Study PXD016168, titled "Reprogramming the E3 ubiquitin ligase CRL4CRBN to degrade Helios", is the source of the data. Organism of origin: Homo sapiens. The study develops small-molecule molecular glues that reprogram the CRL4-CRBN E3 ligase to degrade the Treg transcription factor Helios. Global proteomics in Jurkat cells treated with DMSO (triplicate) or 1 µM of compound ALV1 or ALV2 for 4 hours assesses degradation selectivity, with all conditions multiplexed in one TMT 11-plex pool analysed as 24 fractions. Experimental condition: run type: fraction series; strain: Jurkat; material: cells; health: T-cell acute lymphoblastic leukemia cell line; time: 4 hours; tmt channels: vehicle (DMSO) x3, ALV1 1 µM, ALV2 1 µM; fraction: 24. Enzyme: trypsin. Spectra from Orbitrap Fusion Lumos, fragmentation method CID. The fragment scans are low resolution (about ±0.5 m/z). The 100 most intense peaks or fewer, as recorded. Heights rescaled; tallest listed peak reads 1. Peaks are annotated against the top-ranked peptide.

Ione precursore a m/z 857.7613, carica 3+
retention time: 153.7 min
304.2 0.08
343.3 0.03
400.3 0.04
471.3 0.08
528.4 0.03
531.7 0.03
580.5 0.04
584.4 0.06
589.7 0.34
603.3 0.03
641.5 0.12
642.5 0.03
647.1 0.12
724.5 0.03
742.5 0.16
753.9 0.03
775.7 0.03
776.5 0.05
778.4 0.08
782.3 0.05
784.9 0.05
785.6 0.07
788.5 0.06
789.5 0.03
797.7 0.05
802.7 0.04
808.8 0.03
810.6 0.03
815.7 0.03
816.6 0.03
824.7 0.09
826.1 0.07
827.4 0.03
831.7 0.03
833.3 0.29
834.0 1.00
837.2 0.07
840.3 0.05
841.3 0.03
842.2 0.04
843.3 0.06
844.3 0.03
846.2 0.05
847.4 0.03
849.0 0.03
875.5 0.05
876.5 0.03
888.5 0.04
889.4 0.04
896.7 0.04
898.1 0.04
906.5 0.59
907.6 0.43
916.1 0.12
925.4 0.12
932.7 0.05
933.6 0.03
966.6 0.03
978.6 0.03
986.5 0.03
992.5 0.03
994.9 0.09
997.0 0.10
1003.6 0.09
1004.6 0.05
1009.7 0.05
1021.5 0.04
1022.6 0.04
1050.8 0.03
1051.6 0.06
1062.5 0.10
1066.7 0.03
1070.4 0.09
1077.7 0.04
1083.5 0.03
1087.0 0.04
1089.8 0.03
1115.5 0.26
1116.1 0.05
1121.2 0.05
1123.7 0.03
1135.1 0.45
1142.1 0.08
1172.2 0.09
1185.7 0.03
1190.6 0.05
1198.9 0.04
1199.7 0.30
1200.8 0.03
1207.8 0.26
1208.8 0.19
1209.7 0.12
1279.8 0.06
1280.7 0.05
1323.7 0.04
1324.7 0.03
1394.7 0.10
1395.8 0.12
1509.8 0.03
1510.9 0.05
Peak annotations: 304.2: y2, 906.5: y7, 1021.5: y8, 647.1: y10++, 784.9: y12++, 849.0: y14++, 1115.5: y20++, 343.3: b1, 400.3: b2, 471.3: b3, 584.4: b4, 641.5: b5, 788.5: b6, 875.5: b7, 1003.6: b9, 1279.8: b11, 1394.7: b12, 833.3: b14++, 1070.4: b18++, 824.7: b14-H2O++, 589.7: y9++ or y15-H2O+++, 642.5: b5 isotope, 789.5: b6 isotope, 876.5: b7 isotope, 907.6: y7 isotope, 1004.6: b9 isotope, 1280.7: b11 isotope
Best candidate: [TMT6plex]-IGALGFSGAFEDRDPTQFEER
Certainty: 99%
Modifications: a TMT 6/10/11-plex tag on the N-terminus; Formula: C111[13C]4H172N29[15N]O37; Calculated mass: 2570.2604 Da; Mass error: +0.6 ppm; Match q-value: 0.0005; Protein match: Tyrosine-protein kinase JAK2 (JAK2, O60674); Position in protein: 827-847; Organism: Homo sapiens; Residues whose order the peaks leave open: G8-A9, F10-E11, P15-F18, E20-R21